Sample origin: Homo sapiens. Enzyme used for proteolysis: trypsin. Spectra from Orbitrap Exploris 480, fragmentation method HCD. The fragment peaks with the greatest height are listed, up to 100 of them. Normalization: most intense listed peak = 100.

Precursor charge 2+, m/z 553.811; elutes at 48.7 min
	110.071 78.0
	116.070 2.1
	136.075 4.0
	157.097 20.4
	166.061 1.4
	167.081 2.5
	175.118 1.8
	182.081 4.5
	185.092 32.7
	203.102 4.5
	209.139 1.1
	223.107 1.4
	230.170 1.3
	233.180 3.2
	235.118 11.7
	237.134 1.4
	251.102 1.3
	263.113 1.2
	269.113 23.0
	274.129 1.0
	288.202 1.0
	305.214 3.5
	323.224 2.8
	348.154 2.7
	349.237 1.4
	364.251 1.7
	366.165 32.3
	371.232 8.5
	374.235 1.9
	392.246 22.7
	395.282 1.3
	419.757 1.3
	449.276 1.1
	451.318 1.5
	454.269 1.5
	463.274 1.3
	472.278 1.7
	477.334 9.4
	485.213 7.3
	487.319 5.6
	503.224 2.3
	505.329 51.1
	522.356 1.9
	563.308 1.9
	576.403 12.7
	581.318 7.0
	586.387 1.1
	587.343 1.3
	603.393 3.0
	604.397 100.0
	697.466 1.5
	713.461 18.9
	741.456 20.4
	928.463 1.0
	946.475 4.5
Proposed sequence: [TMTpro]-SIVHPSY [firm]
Molecular formula: C45[13C]7H80N10[15N]2O14 | Calculated mass: 1105.6092 Da | Share of listed intensity explained: 90% | Bond coverage: 6 of 6 | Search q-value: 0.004 | From protein: Serine protease 1 (PRSS1, P00760) | Protein positions: 93-99 | Taxon: Bos taurus | Specificity: one end was not made by the enzyme | Order taken from the database: none
Annotation:
m/z 110.071: immonium H
m/z 136.075: immonium Y
m/z 157.097: int PS-CO
m/z 167.081: int PS-H2O
m/z 182.081: y1
m/z 185.092: int PS
m/z 209.139: int VH-CO
m/z 235.118: int HP
m/z 237.134: int VH
m/z 251.102: y2-H2O
m/z 269.113: y2
m/z 305.214: intact tag
m/z 348.154: y3-H2O
m/z 364.251: a1
m/z 366.165: y3
m/z 371.232: b4++
m/z 392.246: b1
m/z 419.757: b5++
m/z 454.269: b6-H2O++
m/z 463.274: b6++
m/z 477.334: a2
m/z 485.213: y4-H2O
m/z 487.319: b2-H2O
m/z 503.224: y4
m/z 505.329: b2
m/z 576.403: a3
m/z 586.387: b3-H2O
m/z 604.397: b3
m/z 713.461: a4
m/z 741.456: b4